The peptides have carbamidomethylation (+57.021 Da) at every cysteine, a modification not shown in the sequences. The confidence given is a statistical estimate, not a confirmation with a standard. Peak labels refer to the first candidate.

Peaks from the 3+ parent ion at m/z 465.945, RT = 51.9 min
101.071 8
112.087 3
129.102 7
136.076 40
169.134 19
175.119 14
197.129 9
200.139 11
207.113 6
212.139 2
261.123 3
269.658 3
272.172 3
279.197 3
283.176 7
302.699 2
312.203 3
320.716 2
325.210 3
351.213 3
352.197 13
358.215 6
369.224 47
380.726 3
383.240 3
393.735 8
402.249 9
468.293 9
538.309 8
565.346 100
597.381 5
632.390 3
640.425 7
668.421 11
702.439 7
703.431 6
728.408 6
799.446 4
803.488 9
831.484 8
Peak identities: y1 +R (175.119), y5 (703.431), y6 +Q (831.484), b5 (565.346), b5++ (283.176), b7-H2O (803.488), b7-H2O++ (402.249), imm Q (101.071), imm R-NH3 (112.087)
Proposed sequence: TPLPRQKITWR - 0.75; else another sequence or form - 0.25
Measured neutral mass: 1394.813 Da

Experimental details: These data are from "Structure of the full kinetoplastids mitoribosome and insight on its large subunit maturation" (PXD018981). The study's record names Leishmania tarentolae and Trypanosoma cruzi cruzi. Protease for the digest: trypsin. Precursors were fragmented using HCD; instrument: Q Exactive.